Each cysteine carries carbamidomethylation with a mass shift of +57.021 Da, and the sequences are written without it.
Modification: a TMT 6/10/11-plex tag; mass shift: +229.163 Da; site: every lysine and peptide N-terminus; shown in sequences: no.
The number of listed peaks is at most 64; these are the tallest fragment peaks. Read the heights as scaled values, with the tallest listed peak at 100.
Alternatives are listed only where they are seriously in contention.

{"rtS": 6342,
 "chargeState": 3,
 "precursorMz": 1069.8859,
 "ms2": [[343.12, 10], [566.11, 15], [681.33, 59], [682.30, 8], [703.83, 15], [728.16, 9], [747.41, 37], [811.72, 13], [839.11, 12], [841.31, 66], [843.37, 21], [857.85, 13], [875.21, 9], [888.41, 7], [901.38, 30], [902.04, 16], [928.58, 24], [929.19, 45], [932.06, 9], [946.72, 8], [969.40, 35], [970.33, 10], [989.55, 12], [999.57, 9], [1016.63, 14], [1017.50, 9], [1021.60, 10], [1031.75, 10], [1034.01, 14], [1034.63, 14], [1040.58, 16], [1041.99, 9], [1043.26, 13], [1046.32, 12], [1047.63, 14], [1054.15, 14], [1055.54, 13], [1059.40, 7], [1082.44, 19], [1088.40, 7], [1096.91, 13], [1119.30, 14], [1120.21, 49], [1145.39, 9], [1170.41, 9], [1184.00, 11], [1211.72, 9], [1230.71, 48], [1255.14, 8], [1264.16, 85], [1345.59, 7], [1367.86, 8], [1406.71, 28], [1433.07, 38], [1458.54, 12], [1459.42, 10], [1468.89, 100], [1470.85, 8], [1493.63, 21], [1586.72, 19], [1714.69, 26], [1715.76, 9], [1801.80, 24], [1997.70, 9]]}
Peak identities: 343.12 y3, 681.33 y6, 682.30 y6 isotope, 703.83 y12++, 747.41 y13++, 811.72 y14++, 841.31 y7, 857.85 b14++, 875.21 y15++, 888.41 b6, 901.38 b15++, 932.06 y16++, 969.40 y8, 970.33 y8 isotope, 989.55 y17++, 999.57 b17++, 1059.40 y19-NH3++, 1082.44 y9, 1120.21 b19++, 1184.00 b20++, 1230.71 b10, 1255.14 b21-H2O++, 1264.16 b21++, 1345.59 b11, 1406.71 y12, 1433.07 b24++, 1458.54 b12, 1459.42 b12 isotope, 1468.89 b25++, 1493.63 y13, 1586.72 b13, 1714.69 b14, 1715.76 b14 isotope, 1801.80 b15
Ranked matches:
1. VVSNVCEGGVDLQQSPVQLQCPLQAPR 0.99
PTMs: only the fixed ones | Monoisotopic mass: 3206.6379 Da | Precursor mass error: -0.6 ppm | Intensity explained: 69% | Precursor neutral mass: 3206.636 Da | Order taken from the database: V1-C6, E7-V10, P16-V17, P22-Q24, P26-R27

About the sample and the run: Organism: Mus musculus. The protease here was trypsin. Fragmentation method: CID. Fragments were measured at unit resolution, so match them within 0.5 m/z.